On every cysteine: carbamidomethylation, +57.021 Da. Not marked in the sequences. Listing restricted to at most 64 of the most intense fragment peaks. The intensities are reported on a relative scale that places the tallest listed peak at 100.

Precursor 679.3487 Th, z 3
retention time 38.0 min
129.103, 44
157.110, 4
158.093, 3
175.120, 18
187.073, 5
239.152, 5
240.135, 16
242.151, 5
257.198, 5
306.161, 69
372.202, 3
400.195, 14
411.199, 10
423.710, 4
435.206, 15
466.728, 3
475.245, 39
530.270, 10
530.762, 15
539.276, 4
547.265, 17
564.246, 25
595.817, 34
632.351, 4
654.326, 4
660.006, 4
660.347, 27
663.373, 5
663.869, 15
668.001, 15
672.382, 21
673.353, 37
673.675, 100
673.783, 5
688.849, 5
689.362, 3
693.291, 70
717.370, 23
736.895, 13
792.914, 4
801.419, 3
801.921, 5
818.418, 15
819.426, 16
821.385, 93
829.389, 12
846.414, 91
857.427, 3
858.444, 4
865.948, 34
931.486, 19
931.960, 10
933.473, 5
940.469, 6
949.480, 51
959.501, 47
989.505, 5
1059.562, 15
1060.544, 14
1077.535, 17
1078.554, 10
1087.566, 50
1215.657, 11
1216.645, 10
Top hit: RNEFLGELQKKEEEMR [very high]
Mods: none | Chemical formula: C86H142N26O29S | Calculated mass: 2035.0157 Da | Precursor error: +4.2 ppm | Intensity explained: 87% | Bonds covered: 14 of 15
Ions assigned:
157.110 y(1)-H2O
158.093 y(1)-NH3
175.120 y(1)
187.073 internal GE
242.151 internal LQ
257.198 internal KK
306.161 y(2)
372.202 a(3)
400.195 b(3)
411.199 y(6) 2+
423.710 b(7) 2+
435.206 y(3)
466.728 y(7)-NH3 2+
475.245 y(7) 2+
530.270 y(8)-H2O 2+
530.762 y(8)-NH3 2+
539.276 y(8) 2+
547.265 b(4)
564.246 y(4)
595.817 y(9) 2+
632.351 a(5)
660.347 b(5)
663.373 b(11)-H2O 2+
663.869 b(11)-NH3 2+
672.382 b(11) 2+
673.353 parent-H2O 3+
673.675 parent-NH3 3+
688.849 y(11) 2+
693.291 y(5)
717.370 b(6)
736.895 b(12) 2+
792.914 b(13)-NH3 2+
801.419 b(13) 2+
801.921 b(13) 2+ isotope
818.418 a(7)
819.426 a(7) isotope
821.385 y(6)
829.389 b(7)-NH3
846.414 b(7)
857.427 b(14)-NH3 2+
865.948 b(14) 2+
931.960 y(15)-NH3 2+
940.469 y(15) 2+
949.480 y(7)
959.501 b(8)
1059.562 a(9)
1077.535 y(8)
1087.566 b(9)
1215.657 b(10)

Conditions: The biological material was derived from Homo sapiens. Cleavage enzyme: trypsin. Method used for fragmentation: HCD.